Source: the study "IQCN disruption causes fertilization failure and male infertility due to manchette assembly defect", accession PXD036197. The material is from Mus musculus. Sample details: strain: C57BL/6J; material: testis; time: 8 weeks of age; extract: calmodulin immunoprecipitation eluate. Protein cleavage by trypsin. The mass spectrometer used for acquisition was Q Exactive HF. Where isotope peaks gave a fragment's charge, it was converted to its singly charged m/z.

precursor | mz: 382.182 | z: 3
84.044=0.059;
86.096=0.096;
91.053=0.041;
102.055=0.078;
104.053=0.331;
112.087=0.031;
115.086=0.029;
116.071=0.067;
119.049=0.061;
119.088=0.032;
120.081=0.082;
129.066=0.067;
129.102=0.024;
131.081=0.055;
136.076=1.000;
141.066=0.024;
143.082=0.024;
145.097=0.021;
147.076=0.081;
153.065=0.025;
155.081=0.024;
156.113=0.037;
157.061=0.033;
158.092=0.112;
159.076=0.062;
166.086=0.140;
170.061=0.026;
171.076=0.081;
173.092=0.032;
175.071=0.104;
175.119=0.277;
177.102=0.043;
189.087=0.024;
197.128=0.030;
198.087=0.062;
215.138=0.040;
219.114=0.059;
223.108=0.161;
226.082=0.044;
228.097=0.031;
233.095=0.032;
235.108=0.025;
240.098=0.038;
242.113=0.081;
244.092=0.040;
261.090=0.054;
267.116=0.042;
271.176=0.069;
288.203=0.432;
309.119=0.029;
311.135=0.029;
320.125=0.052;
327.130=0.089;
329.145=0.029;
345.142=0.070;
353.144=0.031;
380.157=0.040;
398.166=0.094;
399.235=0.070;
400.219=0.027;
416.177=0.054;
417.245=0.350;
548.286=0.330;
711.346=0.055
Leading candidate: SSSTAYMELR - strong, 85% / SSSATYMELR - very weak, 15%
Another sequence also explains some of the peaks.
Calculated mass: 1143.5230 Da; Matched intensity: 69%; Backbone bonds with an ion: 6 of 9; Observed mass: 1143.524 Da; Order taken from the database: S3-A5
Marked peaks (top candidate):
84.044	immonium E-H2O
86.096	immonium L/I
102.055	immonium E
104.053	immonium M
112.087	immonium R-NH3
136.076	immonium Y
145.097	int. TA-CO
147.076	a2
155.081	int. TA-H2O
157.061	b2-H2O
158.092	y1-NH3
171.076	int. ST-H2O
173.092	int. TA
175.071	b2
175.119	y1
189.087	int. ST
233.095	int. ME-CO
235.108	int. AY
244.092	b3-H2O
261.090	int. ME
271.176	y2-NH3
288.203	y2
345.142	b4-H2O
399.235	y3-H2O
400.219	y3-NH3
416.177	b5-H2O
417.245	y3
548.286	y4
711.346	y5